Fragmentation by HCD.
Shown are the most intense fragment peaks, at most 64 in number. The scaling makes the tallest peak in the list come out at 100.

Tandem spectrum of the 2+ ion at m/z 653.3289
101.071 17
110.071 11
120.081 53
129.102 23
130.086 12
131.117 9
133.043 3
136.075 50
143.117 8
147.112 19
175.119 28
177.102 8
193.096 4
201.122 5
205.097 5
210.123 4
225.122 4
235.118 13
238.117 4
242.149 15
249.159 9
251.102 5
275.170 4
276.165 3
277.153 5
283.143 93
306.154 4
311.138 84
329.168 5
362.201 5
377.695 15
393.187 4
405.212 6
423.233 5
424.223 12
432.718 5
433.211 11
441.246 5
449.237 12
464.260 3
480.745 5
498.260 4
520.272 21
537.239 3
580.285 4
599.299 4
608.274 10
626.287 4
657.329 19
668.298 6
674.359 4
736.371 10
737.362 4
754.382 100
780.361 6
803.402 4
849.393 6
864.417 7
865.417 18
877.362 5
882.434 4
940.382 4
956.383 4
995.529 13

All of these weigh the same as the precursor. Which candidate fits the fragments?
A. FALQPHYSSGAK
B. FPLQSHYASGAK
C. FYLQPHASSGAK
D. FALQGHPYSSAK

Selected: C, FYLQPHASSGAK.

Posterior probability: 0.90
Assigned peaks:
* 147.112 = y(1)
* 275.170 = y(3)
* 362.201 = y(4)
* 449.237 = y(5)
* 520.272 = y(6)
* 657.329 = y(7)
* 329.168 = y(7)++
* 754.382 = y(8)
* 377.695 = y(8)++
* 882.434 = y(9)
* 995.529 = y(10)
* 498.260 = y(10)++
* 311.138 = b(2)
* 424.223 = b(3)
* 580.285 = b(11)++
* 129.102 = y(1)-H2O
* 130.086 = y(1)-NH3
* 201.122 = y(2)-NH3
* 736.371 = y(8)-H2O
* 737.362 = y(8)-NH3
* 865.417 = y(9)-NH3
* 432.718 = y(9)-H2O++
* 433.211 = y(9)-NH3++
* 283.143 = a(2)
* 235.118 = internal PH
* 242.149 = internal LQ
* 249.159 = internal YL-CO
* 277.153 = internal YL
* 306.154 = internal PHA
* 393.187 = internal PHAS
* 405.212 = internal YLQ
* 537.239 = internal PHASSG
* 101.071 = immonium Q
* 110.071 = immonium H
* 120.081 = immonium F
* 136.075 = immonium Y